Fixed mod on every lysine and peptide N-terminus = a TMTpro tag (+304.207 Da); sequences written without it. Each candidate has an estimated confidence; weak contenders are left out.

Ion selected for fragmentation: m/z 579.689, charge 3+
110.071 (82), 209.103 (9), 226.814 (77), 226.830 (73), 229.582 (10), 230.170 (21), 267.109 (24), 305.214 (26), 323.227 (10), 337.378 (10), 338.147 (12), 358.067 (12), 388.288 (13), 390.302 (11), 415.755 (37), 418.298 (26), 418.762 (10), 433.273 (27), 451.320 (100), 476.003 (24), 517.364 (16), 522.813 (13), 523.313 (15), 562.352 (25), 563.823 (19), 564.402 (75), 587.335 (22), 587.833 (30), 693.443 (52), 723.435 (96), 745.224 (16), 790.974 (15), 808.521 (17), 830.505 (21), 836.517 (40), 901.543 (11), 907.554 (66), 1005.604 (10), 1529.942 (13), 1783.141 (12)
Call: ITFGIAHELK
Certainty: 99%
Mods: only the fixed ones
Formula: C69[13C]14H135N15[15N]4O20
Theoretical neutral mass: 1736.0482 Da
Bonds covered: 7 of 9
Protein: histidine kinase (Bd2141, Q6ML76)
Position in protein: 213-222
Organism: Bdellovibrio bacteriovorus
Residues the ladder does not order: T2-G4
Peak assignments: y1 (451.320); y2 (564.402); y3 (693.443); y4 (830.505); y4++ (415.755); y5 (901.543); b1 (418.298); b4 (723.435); b5 (836.517); b6 (907.554); b7++ (522.813); b8++ (587.335); a1 (390.302); a5 (808.521); AH internal (209.103); HE internal (267.109); AHE internal (338.147); immonium H (110.071); intact tag (305.214); b7++ iso1 (523.313); b8++ iso1 (587.833)

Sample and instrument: The sample was prepared from Bdellovibrio bacteriovorus HD100. Sample details: strain: HD100 and K-12 MG1655; material: cell pellet; genotype: wild type; medium: Ca/HEPES buffer. Protease for the digest: trypsin. The mass spectrometer used for acquisition was Orbitrap Fusion Lumos.